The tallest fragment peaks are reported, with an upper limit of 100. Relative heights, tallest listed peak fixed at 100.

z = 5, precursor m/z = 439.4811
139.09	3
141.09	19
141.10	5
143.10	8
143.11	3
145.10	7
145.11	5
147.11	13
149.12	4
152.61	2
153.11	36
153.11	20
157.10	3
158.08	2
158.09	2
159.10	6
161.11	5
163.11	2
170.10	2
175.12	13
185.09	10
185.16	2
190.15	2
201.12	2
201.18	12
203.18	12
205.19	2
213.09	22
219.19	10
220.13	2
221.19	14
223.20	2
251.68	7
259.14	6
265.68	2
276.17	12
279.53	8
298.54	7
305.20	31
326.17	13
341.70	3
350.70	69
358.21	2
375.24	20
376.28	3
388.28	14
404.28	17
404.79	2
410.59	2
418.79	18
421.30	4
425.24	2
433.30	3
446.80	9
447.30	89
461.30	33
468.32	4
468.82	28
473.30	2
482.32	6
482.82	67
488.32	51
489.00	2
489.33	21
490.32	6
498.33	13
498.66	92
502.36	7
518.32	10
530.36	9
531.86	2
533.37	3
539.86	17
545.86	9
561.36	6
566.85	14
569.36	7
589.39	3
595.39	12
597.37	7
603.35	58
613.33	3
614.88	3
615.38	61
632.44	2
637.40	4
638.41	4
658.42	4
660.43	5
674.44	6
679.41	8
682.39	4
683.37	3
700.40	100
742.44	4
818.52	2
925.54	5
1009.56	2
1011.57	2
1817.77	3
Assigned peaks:
| m/z | ion |
|---|---|
| 175.12 | y1 +R |
| 276.17 | y2 +T |
| 375.24 | y3 +V |
| 488.32 | y4 +L |
| 603.35 | y5 +D |
| 700.40 | y6 +P |
| 350.70 | y6^2+ |
| 566.85 | y7^2+ +K(itraq8) |
| 615.38 | y8^2+ +P |
| 410.59 | y8^3+ |
| 679.41 | y10^2+ +GA |
| 597.37 | y11^3+ +K(itraq8) |
| 404.28 | b1 +(itraq8)-V |
| 418.79 | b2^2+ +K(itraq8) |
| 447.30 | b3^2+ +G |
| 482.82 | b4^2+ +A |
| 498.66 | b6^3+ +PK(itraq8) |
| 569.36 | b8^3+ +PD |
| 158.09 | y1-NH3 |
| 259.14 | y2-NH3 |
| 358.21 | y3-NH3 |
| 682.39 | y6-H2O |
| 683.37 | y6-NH3 |
| 341.70 | y6-H2O^2+ |
| 376.28 | a1 |
| 185.09 | internal-PD-CO |
| 201.12 | internal-VT |
| 213.09 | internal-PD |
| 326.17 | internal-PDL |
| 425.24 | internal-PDLV |
| 490.32 | internal-K(itraq8)G |
| 502.36 | internal-PK(itraq8)-CO |
| 530.36 | internal-PK(itraq8) |
| 561.36 | internal-K(itraq8)GA |
| 658.42 | internal-K(itraq8)GAP |
| 742.44 | internal-PK(itraq8)PD |
Peptide call: (itraq8)-VK(itraq8)GAPK(itraq8)PDLVTR [0.99]
Modified residues: an iTRAQ 8-plex tag on the N-terminus, an iTRAQ 8-plex tag on K2 and an iTRAQ 8-plex tag on K6 | Monoisotopic mass: 2192.3773 Da | Precursor error: -3.7 ppm | Matched intensity: 62%

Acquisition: In terms of species, the sample is from Phaeodactylum tricornutum. Conditions of this sample: material: cells; fraction: fraction 2. Note that the instrument was LTQ Orbitrap Velos.